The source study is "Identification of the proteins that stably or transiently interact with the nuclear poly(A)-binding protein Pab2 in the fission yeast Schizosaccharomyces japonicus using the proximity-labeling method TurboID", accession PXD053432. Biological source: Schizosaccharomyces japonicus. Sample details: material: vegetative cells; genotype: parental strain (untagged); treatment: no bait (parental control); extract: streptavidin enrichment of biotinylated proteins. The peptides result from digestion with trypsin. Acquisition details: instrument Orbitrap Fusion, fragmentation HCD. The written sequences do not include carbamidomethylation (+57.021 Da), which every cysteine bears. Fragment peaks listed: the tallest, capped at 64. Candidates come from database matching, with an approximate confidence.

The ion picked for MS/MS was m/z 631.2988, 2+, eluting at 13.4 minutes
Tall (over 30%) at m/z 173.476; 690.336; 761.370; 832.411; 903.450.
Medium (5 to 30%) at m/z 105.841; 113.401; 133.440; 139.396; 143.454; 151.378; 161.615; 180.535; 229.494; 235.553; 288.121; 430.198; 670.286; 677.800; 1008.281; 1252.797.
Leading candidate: TDAAAAAPSEETK - 0.90
Mods: none
Chemical formula: C51H84N14O23
Monoisotopic mass: 1260.5834 Da
Precursor error: -0.3 ppm
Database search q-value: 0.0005
Species: Schizosaccharomyces japonicus
Precursor neutral mass: 1260.583 Da
Order taken from the database: T1-A3, P8-K13
Peaks accounted for: {"y6": 690.336, "y7": 761.370, "y8": 832.411, "y9": 903.450, "b3": 288.121, "b5": 430.198}